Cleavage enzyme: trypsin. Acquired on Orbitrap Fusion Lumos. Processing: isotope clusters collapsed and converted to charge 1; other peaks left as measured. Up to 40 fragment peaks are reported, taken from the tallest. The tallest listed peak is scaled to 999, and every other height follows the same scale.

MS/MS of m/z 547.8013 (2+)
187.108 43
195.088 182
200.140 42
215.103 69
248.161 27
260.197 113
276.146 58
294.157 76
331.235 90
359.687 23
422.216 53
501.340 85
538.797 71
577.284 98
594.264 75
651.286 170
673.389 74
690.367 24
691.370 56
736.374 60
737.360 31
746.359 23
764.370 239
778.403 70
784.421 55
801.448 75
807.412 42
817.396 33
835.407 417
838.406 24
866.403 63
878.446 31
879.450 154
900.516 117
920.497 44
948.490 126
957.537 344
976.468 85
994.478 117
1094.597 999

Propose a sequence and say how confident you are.
HGVQGDGIALK
ID confidence: confident

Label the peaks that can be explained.
1094.597,prec
835.407,b9
957.537,y10
764.370,b8
195.088,b2
651.286,b7
948.490,b10
900.516,y9
260.197,y2
331.235,y3
501.340,y5
294.157,b3
594.264,b6
801.448,y8
673.389,y7
538.797,prec-18^2
736.374,a8
276.146,b3-18
784.421,y8-17
422.216,b4
920.497,a10
807.412,a9
817.396,b9-18
746.359,b8-18

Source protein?
Nucleoporin NUP159 (NUP159, P40477), residues 1009 to 1019.

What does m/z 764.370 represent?
That's b8 at m/z 764.370, in other words the first 8 residues (HGVQGDGI), charge 1+.